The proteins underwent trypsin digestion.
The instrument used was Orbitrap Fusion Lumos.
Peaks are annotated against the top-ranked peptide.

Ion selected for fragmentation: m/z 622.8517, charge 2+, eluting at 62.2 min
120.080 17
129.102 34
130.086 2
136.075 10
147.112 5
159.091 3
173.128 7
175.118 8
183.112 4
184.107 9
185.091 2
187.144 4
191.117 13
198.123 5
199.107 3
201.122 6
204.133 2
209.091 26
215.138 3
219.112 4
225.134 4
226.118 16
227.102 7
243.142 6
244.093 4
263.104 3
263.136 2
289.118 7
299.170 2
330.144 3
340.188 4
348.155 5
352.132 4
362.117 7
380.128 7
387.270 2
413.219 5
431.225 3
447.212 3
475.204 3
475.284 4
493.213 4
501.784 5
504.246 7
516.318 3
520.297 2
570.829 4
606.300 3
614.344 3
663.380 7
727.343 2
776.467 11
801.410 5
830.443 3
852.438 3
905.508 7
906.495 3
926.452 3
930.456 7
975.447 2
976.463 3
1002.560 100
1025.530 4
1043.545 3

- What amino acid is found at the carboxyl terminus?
  Arginine, written R.

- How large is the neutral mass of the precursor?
  That works out to 1243.689 Da: (m/z − 1.00728) × 2.

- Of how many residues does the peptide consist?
  Peptide length = 10 residues.

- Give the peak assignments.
  y1 = 175.12; y3 = 387.27; y4 = 516.32; y5 = 663.38; y6 = 776.47; y7 = 905.51; y8 = 1002.56; y8^2 = 501.78; b2 = 243.14; b2-18 = 225.13; b2-17 = 226.12; p-17^2 = 614.34; int(PE-28) = 199.11; int(PE-18) = 209.09; int(PE) = 227.10; int(PEI) = 340.19; imm F = 120.08

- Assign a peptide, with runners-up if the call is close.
  1. NKPEIFEVIR (prob. 0.99)

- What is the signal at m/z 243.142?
  That's b2 at m/z 243.142, in other words the first 2 residues (NK), charge 1+.

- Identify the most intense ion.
  The peak at m/z 1002.560 is y8: the last 8 residues (PEIFEVIR), charge 1+.

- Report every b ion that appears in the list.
  b2.

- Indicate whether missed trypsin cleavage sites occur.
  None.